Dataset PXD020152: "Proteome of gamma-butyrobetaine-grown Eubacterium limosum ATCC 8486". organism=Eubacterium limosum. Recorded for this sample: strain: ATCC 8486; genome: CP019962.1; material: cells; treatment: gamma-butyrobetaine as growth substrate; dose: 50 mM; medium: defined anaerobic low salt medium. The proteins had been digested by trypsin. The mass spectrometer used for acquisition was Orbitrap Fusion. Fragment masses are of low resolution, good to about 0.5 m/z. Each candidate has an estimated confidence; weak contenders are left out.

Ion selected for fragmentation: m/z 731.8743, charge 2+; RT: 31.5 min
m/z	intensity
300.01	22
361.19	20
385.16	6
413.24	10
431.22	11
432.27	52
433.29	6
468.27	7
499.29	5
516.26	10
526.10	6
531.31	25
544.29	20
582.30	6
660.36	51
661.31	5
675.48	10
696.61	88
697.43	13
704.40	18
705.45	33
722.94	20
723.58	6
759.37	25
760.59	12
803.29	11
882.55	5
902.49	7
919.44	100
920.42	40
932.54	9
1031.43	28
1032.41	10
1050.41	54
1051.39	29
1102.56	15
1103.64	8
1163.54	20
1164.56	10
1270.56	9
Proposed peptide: IGELMC[+57.0215]VEVASVR (0.99)
Modifications: carbamidomethylation on C6
Matched intensity: 79%
Bonds covered: 9 of 12
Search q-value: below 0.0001
Measured neutral mass: 1461.734 Da
Order taken from the database: G2-E3, S11-R13
Peak labels:
| m/z | ion |
|---|---|
| 300.01 | b3+ |
| 361.19 | y3+ |
| 385.16 | a4+ |
| 413.24 | b4+ |
| 432.27 | y4+ |
| 433.29 | y4+ M+1 |
| 516.26 | a5+ |
| 531.31 | y5+ |
| 544.29 | b5+ |
| 582.30 | y10++ |
| 660.36 | y6+ |
| 661.31 | y6+ M+1 |
| 675.48 | y12++ |
| 704.40 | b6+ |
| 722.94 | prec-H2O++ |
| 723.58 | prec-NH3++ |
| 759.37 | y7+ |
| 803.29 | b7+ |
| 902.49 | y8-NH3+ |
| 919.44 | y8+ |
| 920.42 | y8+ M+1 |
| 932.54 | b8+ |
| 1031.43 | b9+ |
| 1032.41 | b9+ M+1 |
| 1050.41 | y9+ |
| 1051.39 | y9+ M+1 |
| 1102.56 | b10+ |
| 1103.64 | b10+ M+1 |
| 1163.54 | y10+ |
| 1164.56 | y10+ M+1 |
| 1270.56 | b12-H2O+ |